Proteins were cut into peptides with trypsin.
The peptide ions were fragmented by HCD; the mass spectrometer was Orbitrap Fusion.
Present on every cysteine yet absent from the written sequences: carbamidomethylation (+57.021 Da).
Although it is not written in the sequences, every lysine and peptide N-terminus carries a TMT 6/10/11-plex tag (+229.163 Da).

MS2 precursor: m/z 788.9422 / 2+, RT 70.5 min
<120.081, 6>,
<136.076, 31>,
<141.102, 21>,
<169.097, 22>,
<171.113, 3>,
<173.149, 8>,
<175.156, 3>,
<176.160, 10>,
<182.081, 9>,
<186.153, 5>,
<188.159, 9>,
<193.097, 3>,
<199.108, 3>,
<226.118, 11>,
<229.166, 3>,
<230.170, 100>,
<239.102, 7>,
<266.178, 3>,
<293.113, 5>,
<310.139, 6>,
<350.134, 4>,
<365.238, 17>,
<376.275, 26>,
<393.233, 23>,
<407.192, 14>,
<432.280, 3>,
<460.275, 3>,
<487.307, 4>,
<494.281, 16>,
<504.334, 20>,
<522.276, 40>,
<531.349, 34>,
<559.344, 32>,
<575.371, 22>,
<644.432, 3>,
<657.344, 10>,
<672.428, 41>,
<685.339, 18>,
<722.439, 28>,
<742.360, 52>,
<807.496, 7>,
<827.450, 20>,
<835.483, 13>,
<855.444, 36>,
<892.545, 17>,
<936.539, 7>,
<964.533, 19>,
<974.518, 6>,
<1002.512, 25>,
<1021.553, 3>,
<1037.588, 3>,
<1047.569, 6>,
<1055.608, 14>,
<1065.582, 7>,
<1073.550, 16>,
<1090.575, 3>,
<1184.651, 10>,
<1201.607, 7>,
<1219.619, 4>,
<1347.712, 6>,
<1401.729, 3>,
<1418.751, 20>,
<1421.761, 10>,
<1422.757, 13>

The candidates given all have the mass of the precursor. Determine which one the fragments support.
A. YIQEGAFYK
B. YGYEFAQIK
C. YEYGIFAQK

The answer is C.

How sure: 99%
Interpreted peaks: 120.081 is imm F, 136.076 is imm Y, 171.113 is internal-GI, 230.170 is cleaved tag, 293.113 is internal-EY, 350.134 is internal-EYG, 365.238 is a1, 376.275 is y1, 393.233 is b1, 487.307 is y2-NH3, 494.281 is a2, 504.334 is y2, 522.276 is b2, 575.371 is y3, 657.344 is a3, 685.339 is b3, 722.439 is y4, 742.360 is b4, 827.450 is a5, 855.444 is b5, 892.545 is y6, 974.518 is a6, 1002.512 is b6, 1055.608 is y7, 1073.550 is b7, 1184.651 is y8, 1201.607 is b8